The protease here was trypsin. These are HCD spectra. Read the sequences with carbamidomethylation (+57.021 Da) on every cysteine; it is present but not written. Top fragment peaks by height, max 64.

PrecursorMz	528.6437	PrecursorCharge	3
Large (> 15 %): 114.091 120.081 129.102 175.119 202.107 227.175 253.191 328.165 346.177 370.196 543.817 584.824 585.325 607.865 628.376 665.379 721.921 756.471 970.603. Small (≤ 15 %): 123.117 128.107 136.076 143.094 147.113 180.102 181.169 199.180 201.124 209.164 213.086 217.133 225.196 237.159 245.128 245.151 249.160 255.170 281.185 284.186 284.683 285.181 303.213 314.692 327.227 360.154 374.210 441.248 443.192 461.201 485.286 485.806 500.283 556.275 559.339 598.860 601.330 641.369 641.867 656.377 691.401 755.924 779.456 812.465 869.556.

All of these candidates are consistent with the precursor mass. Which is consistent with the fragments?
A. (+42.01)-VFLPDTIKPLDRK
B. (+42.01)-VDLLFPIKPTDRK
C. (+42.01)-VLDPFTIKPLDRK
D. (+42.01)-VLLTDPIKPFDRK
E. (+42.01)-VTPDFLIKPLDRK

(+42.01)-VLDPFTIKPLDRK, choice C.

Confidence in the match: 85%
Assigned peaks: a_1 114.091, imm(F) 120.081, y_1-H2O 129.102, y_1 147.113, int DP 213.086, int PF-CO 217.133, a_2 227.175, b_2-H2O 237.159, int PF 245.128, b_2 255.170, y_2 303.213, y_5++ 314.692, int PFT-H2O 328.165, int PFT 346.177, int DPF 360.154, b_3 370.196, int DPFT 461.201, y_8++ 485.806, y_9++ 559.339, y_10-H2O++ 598.860, y_10++ 607.865, y_5 628.376, y_11-H2O++ 656.377, y_11++ 665.379, y_12++ 721.921, y_6 756.471, y_7 869.556, y_8 970.603